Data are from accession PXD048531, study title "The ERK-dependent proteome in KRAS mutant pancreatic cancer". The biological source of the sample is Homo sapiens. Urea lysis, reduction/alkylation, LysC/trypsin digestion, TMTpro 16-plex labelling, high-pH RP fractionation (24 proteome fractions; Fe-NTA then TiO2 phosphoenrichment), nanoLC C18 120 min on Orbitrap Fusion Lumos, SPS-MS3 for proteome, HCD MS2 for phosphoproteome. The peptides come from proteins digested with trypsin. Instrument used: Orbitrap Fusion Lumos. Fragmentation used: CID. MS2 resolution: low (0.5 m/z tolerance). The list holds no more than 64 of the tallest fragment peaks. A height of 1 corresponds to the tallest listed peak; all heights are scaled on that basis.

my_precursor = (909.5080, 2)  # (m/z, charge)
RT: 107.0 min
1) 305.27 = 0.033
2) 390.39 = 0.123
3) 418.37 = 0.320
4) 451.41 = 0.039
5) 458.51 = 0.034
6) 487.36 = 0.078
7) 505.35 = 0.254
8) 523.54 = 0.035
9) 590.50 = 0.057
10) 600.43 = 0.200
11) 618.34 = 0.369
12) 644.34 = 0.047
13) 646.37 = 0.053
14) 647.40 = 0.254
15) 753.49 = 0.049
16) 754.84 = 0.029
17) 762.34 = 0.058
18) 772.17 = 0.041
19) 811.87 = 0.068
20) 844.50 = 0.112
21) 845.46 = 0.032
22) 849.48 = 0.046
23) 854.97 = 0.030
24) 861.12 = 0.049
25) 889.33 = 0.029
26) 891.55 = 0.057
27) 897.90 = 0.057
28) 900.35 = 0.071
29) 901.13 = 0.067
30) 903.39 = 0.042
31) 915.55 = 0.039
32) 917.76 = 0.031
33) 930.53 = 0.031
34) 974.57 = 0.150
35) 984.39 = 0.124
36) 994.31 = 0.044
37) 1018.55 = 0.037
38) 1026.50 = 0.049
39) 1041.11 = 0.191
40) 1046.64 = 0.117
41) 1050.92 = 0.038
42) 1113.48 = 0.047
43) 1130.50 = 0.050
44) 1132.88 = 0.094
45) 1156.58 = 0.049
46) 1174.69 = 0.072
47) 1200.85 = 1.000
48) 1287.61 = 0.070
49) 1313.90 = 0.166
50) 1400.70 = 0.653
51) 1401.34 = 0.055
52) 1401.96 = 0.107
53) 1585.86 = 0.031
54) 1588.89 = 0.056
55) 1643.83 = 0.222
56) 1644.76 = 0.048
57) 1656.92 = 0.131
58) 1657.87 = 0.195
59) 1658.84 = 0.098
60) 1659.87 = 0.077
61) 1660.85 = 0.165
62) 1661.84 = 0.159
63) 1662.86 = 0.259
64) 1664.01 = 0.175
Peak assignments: 644.34 y5; 903.39 y7 +MQ; 974.57 y8 +A; 1200.85 y10 +PE; 1313.90 y11 +L; 1400.70 y12 +S; 505.35 b2 +(tmtpro)-IS; 618.34 b3 +L; 844.50 b5 +PE; 915.55 b6 +A; 1046.64 b7 +M; 1174.69 b8 +Q; 1287.61 b9 +L; 1643.83 b12 +LQD; 487.36 b2-H2O; 600.43 b3-H2O; 1156.58 b8-H2O; 390.39 a1; 590.50 a3; 1018.55 a7; 418.37 b1 or y3; 845.46 b5 iso1; 1644.76 b12 iso1
Likeliest peptide: (tmtpro)-ISLPEAMQLLQDR
Confidence in the match: 99%
Competing matches: none
Modified residues: a TMTpro tag on the N-terminus
Calculated mass: 1817.0042 Da
Intensity explained: 56%
Bond coverage: 9 of 12
Taxon: Homo sapiens
Neutral mass: 1817.001 Da
Stretches of unproven order: P4-E5, L10-D12